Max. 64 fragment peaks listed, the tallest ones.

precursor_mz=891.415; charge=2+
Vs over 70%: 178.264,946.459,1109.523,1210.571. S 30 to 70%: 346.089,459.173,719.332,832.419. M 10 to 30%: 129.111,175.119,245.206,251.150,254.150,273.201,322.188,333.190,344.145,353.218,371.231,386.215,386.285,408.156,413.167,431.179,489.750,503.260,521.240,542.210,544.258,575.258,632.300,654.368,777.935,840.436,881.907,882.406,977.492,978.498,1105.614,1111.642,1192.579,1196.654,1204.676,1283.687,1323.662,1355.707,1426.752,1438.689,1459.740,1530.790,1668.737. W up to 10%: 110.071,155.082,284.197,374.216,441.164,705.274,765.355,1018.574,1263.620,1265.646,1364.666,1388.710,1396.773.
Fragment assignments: y1 +R at 175.119; y3 +QA at 374.216; y4 +E at 503.260; y5 +E at 632.300; y6 +S at 719.332; y7 +L at 832.419; y8 +N at 946.459; y9 +Y at 1109.523; y10 +T at 1210.571; y11 +L at 1323.662; y12 +D at 1438.689; y14 +N(+0.98)D at 1668.737; b3 +IN(+0.98)D at 344.145; b4 +D at 459.173; b4-18 at 441.164; a4 at 431.179; p-18^2 at 882.406; int. N(+0.98)DD at 346.089
Best match: IN(+0.98)DDLTYNLSEEQAR 0.98
Formula: C74H116N20O31
Monoisotopic mass: 1780.8115 Da
Explained intensity: 45%
Backbone bonds with an ion: 12 of 14
Source protein: DNA gyrase subunit A (gyrA, Q2K8E2)
Protein positions: 408-422
Species: Rhizobium etli
Observed mass: 1780.815 Da
Residues whose order the peaks leave open: N2-D3, Q13-A14

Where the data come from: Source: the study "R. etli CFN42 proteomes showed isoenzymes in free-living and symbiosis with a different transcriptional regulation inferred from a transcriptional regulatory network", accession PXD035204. The sample was obtained from Rhizobium etli CFN 42. Recorded for this sample: strain: CFN42; material: free-living cells; setting: free-living culture; time: 6 h growth; medium: minimal medium with ammonium chloride and succinate. The sample was digested using trypsin. Acquisition details: instrument LTQ, fragmentation HCD.